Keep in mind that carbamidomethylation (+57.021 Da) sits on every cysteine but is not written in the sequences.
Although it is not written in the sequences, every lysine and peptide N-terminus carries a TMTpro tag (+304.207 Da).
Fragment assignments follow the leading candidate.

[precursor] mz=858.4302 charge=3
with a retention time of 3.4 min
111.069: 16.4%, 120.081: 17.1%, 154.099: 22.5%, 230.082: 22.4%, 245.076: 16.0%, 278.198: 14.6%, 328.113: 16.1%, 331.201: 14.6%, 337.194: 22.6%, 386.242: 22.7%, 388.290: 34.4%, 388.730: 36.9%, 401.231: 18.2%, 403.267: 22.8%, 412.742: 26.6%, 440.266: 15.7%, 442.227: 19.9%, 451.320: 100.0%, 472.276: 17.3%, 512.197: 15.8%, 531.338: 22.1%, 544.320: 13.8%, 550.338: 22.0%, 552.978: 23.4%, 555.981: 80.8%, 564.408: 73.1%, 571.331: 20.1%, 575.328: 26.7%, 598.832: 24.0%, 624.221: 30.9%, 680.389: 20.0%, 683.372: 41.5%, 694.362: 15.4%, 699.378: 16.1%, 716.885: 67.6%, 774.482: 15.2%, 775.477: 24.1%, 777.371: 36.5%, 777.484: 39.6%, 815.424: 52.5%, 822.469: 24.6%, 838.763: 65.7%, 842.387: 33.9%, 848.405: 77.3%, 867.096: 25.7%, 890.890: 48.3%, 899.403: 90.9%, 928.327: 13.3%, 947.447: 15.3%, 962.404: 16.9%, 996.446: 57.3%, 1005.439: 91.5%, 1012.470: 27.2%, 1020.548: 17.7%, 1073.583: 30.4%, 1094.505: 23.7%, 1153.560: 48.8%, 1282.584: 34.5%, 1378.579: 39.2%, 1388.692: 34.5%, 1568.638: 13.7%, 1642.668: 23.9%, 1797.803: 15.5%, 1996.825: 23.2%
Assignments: 451.320 y1, 564.408 y2, 1020.548 y6, 777.371 b10++, 1797.803 b12, 899.403 b12++, 1005.439 b14++, 575.328 b2-NH3, 890.890 b12-NH3++, 996.446 b14-H2O++, 328.113 int. DPD
Peptide call: MRPYQSNQEDEDPDIK (confidence 90%)
Chemical formula: C97[13C]14H175N25[15N]4O38S | Theoretical neutral mass: 2572.2725 Da | Precursor error: -1.4 ppm | Bond coverage: 4 of 15 | Residues whose order the peaks leave open: M1-D10, E11-D12, P13-D14

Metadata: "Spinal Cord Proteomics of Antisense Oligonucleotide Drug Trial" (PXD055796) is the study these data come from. This one is from Homo sapiens. Conditions of this sample: run type: fraction series; material: spinal cord tissue; extract: high-pH reversed-phase peptide fraction; fraction: 56. The enzyme used for digestion was trypsin. Acquired on Orbitrap Astral with HCD.